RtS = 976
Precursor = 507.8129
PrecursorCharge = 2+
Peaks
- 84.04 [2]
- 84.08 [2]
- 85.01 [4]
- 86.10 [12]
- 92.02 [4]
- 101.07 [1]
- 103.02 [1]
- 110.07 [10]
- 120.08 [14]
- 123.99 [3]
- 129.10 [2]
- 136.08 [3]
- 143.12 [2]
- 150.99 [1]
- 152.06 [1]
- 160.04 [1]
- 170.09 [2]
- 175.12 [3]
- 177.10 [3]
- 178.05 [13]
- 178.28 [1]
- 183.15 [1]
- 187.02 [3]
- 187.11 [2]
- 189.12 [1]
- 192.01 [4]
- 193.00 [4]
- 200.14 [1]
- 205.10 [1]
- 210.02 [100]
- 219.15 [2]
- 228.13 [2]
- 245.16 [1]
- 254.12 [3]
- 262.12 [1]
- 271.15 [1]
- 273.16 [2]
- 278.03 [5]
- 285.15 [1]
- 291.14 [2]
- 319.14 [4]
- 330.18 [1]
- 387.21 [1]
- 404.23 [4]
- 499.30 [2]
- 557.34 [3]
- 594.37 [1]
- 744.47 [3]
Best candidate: no confident match
Neutral mass: 1013.611 Da

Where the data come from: Sample species: Homo sapiens. Sample conditions: material: conditioned medium; strain: follower subpopulation. Peptides were generated by digestion with trypsin. Precursors were fragmented using HCD; instrument: Thermo Orbitrap Fusion Lumos Tribrid.